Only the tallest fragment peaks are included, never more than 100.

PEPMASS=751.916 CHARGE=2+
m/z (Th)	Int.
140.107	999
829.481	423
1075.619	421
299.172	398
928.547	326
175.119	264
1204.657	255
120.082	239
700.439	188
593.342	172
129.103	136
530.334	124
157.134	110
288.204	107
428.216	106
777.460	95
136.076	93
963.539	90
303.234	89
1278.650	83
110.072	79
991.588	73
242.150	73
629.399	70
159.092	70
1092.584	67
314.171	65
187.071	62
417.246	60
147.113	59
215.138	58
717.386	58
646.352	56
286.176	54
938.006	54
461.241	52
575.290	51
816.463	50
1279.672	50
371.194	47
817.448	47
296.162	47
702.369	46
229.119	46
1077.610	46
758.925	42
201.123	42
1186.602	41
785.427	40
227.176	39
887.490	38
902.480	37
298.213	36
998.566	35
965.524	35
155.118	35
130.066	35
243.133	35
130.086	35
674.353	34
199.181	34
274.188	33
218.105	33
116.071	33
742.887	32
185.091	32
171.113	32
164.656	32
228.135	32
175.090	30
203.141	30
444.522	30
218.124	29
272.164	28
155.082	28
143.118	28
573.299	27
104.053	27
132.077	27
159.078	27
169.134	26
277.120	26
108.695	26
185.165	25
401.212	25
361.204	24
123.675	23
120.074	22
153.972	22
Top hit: GGK(+56.03)EFVEAVLELR
P(correct): 90%
Lower-ranked matches: none
Chemical formula: C68H111N17O21
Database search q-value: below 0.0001
Source protein: Core histone macro-H2A.1 (MACROH2A1, O75367)
Order not shown by the fragments: G1-K3
Fragment assignments:
m/z 120.082: F immonium
m/z 143.118: internal AV-CO
m/z 171.113: internal AV
m/z 175.119: y1
m/z 201.123: internal VE-CO
m/z 215.138: internal LE-CO
m/z 229.119: internal VE
m/z 242.150: internal GK(+56.03)
m/z 243.133: internal LE
m/z 277.120: internal EF
m/z 286.176: internal K(+56.03)E-CO
m/z 288.204: y2
m/z 296.162: internal K(+56.03)E-H2O
m/z 299.172: b3
m/z 314.171: internal K(+56.03)E
m/z 371.194: internal GK(+56.03)E
m/z 417.246: y3
m/z 428.216: b4
m/z 461.241: internal K(+56.03)EF
m/z 530.334: y4
m/z 575.290: b5
m/z 629.399: y5
m/z 674.353: b6
m/z 700.439: y6
m/z 829.481: y7
m/z 928.547: y8
m/z 1075.619: y9
m/z 1204.657: y10

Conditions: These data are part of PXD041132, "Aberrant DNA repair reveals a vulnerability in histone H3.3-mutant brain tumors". Sample origin: Homo sapiens. Recorded for this sample: strain: U2OS; material: cells (histone gel bands from total extract). The protease here was trypsin. Acquisition: HCD on Q Exactive HF.